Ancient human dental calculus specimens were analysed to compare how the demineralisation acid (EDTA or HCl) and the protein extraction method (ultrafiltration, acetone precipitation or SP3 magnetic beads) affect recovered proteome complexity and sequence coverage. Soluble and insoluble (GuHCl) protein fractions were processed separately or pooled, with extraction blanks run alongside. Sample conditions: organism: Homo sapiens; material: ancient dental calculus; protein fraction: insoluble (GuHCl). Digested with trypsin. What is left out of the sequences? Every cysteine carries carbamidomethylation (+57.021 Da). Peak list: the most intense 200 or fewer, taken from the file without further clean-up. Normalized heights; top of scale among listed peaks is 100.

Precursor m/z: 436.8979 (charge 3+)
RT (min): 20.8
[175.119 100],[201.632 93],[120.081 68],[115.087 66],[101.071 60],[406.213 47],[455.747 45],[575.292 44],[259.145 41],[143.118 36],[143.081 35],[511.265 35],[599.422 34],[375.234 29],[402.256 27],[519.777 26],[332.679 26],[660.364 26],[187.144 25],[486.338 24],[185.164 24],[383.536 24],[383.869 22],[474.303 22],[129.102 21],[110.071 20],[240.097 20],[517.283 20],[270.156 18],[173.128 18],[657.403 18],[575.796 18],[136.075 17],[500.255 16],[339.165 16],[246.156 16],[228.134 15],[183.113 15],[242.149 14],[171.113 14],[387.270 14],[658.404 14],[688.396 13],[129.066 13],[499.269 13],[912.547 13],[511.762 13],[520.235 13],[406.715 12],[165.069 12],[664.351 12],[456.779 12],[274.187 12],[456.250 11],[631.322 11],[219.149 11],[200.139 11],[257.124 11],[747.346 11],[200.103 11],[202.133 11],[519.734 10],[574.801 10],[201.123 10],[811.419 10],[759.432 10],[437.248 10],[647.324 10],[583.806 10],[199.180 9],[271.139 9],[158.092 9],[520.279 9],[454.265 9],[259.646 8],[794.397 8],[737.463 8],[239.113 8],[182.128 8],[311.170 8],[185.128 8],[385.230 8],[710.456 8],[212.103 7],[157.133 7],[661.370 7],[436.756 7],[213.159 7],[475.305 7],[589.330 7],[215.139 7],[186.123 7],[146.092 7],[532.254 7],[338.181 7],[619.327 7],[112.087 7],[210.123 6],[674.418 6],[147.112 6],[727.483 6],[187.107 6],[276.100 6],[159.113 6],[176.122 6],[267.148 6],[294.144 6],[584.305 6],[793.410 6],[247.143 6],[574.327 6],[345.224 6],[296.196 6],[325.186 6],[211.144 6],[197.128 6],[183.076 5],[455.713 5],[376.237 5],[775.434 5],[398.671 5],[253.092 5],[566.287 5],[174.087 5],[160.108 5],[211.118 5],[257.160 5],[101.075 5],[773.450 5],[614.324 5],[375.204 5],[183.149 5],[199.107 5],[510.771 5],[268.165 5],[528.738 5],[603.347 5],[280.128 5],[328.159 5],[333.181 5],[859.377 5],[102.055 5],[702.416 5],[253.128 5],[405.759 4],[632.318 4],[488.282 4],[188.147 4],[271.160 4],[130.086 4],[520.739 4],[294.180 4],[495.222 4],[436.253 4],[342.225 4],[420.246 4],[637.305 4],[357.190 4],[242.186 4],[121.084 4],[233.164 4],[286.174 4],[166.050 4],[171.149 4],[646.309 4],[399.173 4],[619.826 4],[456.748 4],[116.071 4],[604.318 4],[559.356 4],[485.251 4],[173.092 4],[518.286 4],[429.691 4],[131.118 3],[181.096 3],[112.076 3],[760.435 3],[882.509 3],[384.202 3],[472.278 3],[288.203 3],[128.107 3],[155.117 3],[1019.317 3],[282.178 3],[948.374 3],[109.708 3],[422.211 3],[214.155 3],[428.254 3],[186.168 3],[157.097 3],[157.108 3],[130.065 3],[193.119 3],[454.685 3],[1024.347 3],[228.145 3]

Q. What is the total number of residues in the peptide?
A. Length: 11 residues.

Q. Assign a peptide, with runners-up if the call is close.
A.
* AAQQVFFDARR | 0.99

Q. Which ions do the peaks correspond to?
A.
immonium Q	101.071
immonium R-NH3	112.087
a(2)	115.087
immonium F	120.081
immonium F iso1	121.084
b(2)	143.081
y(1)-H2O	157.108
y(1)-NH3	158.092
y(1)	175.119
y(1) iso1	176.122
y(3)-NH3++	193.119
AQ internal	200.103
QV-CO internal	200.139
y(3)++	201.632
y(3)++ iso1	202.133
VF-CO internal	219.149
QV internal	228.134
AR internal	228.145
VF internal	247.143
b(3)-H2O	253.128
QQ internal	257.124
y(4)++	259.145
y(4)++ iso1	259.646
b(3)	271.139
AQQ internal	328.159
y(5)++	332.679
y(5)++ iso1	333.181
QVF internal	375.204
y(3)-NH3	385.230
y(3)	402.256
y(6)++	406.213
y(6)++ iso1	406.715
y(7)++	455.747
y(7)++ iso1	456.250
y(7)++ iso2	456.748
y(4)-H2O	499.269
y(4)-NH3	500.255
y(8)-H2O++	510.771
y(8)-NH3++	511.265
y(8)-NH3++ iso1	511.762
y(4)	517.283
y(4) iso1	518.286
y(8)++	519.777
y(8)++ iso1	520.279
y(9)-H2O++	574.801
y(9)-NH3++	575.292
y(9)-NH3++ iso1	575.796
y(9)++	583.806
y(9)++ iso1	584.305
y(10)++	619.327
y(10)++ iso1	619.826
y(5)-NH3	647.324
y(5)	664.351
y(6)-H2O	793.410
y(6)-NH3	794.397
y(6)	811.419

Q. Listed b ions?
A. b2 and b3.

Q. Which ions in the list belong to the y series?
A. y1, y3, y4, y5, y6, y7, y8, y9 and y10.

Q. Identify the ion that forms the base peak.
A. The ion y(1) gives the peak at m/z 175.119; it corresponds to the last residue (R), charge 1+.

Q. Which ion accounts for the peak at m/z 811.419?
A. The peak at m/z 811.419 is assigned to y(6), which represents the last 6 residues (FFDARR), charge 1+.